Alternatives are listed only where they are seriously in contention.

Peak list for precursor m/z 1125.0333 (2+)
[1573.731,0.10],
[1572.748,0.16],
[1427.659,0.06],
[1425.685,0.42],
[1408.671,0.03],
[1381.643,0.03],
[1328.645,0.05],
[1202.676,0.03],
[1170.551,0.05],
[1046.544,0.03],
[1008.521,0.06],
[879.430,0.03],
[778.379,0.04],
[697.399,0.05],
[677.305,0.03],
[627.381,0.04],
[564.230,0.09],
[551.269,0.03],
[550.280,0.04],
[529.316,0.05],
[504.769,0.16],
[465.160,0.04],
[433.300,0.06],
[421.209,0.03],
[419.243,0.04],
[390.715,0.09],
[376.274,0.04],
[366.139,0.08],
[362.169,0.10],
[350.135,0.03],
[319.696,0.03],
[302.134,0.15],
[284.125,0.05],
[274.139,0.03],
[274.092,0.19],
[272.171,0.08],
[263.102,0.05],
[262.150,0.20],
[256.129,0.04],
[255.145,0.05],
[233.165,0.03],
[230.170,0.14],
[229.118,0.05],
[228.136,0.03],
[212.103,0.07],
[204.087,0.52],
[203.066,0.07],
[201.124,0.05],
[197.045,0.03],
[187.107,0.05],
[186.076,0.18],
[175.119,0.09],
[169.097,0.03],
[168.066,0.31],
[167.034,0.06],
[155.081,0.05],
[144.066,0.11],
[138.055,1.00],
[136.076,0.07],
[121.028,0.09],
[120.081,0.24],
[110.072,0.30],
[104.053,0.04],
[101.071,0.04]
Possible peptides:
* SDVFDIFPGTYQTVEMFPR (0.99)
PTMs: none
Calculated monoisotopic mass: 2248.0511 Da
Mass error: +0.4 ppm
Share of listed intensity explained: 30%
Bond coverage: 13 of 18
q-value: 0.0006
Residues the ladder does not order: S1-D2, F4-D5, G9-T10, Y11-Q12, V14-E15
Identified fragments:
1425.685 y12
120.081 Imm-F
1572.748 y13
302.134 b3
362.169 DVF internal
175.119 y1
564.230 b5
272.171 y2
203.066 b2
136.076 Imm-Y
1170.551 y9
1328.645 y11
255.145 y2-NH3
284.125 b3-H2O
550.280 y4
104.053 Imm-M
419.243 y3
101.071 Imm-Q
778.379 y6
256.129 PGT internal
274.139 a3
1408.671 y12-NH3
879.430 y7
677.305 b6

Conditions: The sample analysed here came from Canis lupus familiaris. Conditions of this sample: material: cerebrospinal fluid. Digestion of the proteins employed trypsin. Instrument used: Q Exactive Plus.